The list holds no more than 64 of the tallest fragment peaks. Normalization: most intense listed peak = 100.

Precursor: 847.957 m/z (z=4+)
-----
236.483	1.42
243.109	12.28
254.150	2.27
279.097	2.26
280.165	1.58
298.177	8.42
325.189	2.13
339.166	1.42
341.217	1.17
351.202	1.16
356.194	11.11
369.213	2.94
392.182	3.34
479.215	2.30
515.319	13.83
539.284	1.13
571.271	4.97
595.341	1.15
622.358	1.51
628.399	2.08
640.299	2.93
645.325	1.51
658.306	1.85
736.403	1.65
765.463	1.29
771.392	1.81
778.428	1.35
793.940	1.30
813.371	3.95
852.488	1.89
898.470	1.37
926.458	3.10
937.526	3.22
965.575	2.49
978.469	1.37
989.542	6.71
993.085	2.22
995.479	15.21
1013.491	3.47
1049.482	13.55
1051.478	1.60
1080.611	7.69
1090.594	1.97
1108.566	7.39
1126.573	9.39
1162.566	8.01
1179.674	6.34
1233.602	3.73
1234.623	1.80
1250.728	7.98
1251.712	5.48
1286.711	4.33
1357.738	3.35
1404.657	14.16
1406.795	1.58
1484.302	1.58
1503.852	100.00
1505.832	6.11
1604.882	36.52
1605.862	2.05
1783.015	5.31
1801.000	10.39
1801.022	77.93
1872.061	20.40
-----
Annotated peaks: [(243.109, "b2+"), (254.150, "PGV internal"), (279.097, "YD internal"), (280.165, "LPS-H2O internal"), (298.177, "LPS internal"), (325.189, "PGVA internal"), (339.166, "b3-NH3+"), (356.194, "b3+"), (369.213, "APVT internal"), (392.182, "LYD internal"), (479.215, "SLYD internal"), (515.319, "y5+"), (539.284, "PGVAVD internal"), (571.271, "PSGSEL internal"), (628.399, "y6+"), (765.463, "y7+"), (793.940, "y16-H2O++"), (813.371, "b8+"), (852.488, "y8+"), (926.458, "b9+"), (965.575, "y9+"), (993.085, "y20++"), (995.479, "b10-H2O+"), (1013.491, "b10+"), (1080.611, "y10+"), (1108.566, "b11-H2O+"), (1126.573, "b11+"), (1179.674, "y11+"), (1250.728, "y12+"), (1404.657, "b13+"), (1406.795, "y14+"), (1503.852, "y15+"), (1604.882, "y16+"), (1783.015, "y18-H2O+"), (1801.022, "y18+"), (1872.061, "y19+")]
Candidates, best first:
1. NQLPSGSELSLYDIAPVTPGVAVDLSHIPTAVK | 0.99
Modified residues: none
Chemical formula: C152H246N38O49
Calculated monoisotopic mass: 3387.7926 Da
Share of listed intensity explained: 81%
Measured neutral mass: 3387.799 Da

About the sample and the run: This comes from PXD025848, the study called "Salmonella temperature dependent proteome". This one is from Salmonella enterica subsp. enterica serovar Typhimurium str. 14028S. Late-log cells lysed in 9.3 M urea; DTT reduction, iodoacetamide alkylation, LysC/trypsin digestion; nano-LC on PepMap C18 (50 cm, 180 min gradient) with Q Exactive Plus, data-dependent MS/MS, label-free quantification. The protease here was trypsin.